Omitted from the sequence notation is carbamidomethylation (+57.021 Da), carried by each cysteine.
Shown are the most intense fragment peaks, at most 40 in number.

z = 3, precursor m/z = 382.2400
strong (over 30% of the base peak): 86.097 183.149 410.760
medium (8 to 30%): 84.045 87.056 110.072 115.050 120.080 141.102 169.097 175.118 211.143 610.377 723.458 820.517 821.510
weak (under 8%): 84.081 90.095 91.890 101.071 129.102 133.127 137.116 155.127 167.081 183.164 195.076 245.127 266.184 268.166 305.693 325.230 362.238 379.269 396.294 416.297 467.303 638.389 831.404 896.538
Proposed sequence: [Carbamyl]-APLPLGHIKR - 90%
Mods: carbamylation on the N-terminus | Calculated mass: 1143.6877 Da | Explained intensity: 75% | Cleavages seen: 7 of 9 | From protein: Leukotriene A-4 hydrolase (LTA4H, P09960)
Annotated peaks: {"y1": 175.118, "y3": 416.297, "y5": 610.377, "y5 2+": 305.693, "y6": 723.458, "y6 2+": 362.238, "y7": 820.517, "y7 2+": 410.760, "y8 2+": 467.303, "b1": 115.050, "a1": 87.056, "int. PL-CO": 183.149, "int. PL": 211.143, "int. PLG": 268.166, "imm K-NH3": 84.081, "imm L/I": 86.097, "imm H": 110.072}

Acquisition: The sample is from Homo sapiens. Sample conditions: material: cultured cells; fraction: HILIC fraction 12. Proteolysis: trypsin. Precursors were fragmented using HCD.